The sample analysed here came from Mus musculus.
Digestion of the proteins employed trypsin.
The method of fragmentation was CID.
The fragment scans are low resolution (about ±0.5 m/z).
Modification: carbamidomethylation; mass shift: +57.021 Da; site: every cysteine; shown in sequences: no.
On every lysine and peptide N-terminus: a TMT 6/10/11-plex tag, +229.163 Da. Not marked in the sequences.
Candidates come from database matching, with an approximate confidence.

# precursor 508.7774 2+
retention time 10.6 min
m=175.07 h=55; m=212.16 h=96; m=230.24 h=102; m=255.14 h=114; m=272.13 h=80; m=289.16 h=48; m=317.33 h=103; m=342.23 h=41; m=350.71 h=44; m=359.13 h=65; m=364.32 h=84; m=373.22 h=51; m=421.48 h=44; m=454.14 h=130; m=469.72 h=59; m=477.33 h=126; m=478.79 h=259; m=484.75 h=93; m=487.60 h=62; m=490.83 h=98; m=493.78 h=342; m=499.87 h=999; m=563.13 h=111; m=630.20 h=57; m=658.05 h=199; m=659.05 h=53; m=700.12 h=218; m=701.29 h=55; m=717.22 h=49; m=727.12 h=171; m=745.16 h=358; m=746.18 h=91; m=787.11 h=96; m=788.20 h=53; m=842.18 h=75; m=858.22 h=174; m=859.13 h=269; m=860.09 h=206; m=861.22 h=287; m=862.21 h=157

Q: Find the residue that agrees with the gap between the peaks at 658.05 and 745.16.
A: Gap of 87.11 observed, consistent with residue mass 87.03 for serine (S).

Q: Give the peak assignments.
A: y1 at 175.07; y2 at 272.13; y3 at 359.13; y5 at 563.13; y6 at 700.12; y6++ at 350.71; b2 at 454.14; b4 at 658.05; b5 at 745.16; b5++ at 373.22; b6 at 842.18; b5-H2O at 727.12; a1 at 289.16; a4 at 630.20; a5 at 717.22; precursor-H2O++ at 499.87; b4 M+1 at 659.05; y6 M+1 at 701.29; b5 M+1 at 746.18

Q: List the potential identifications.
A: SHGFSPR (probable)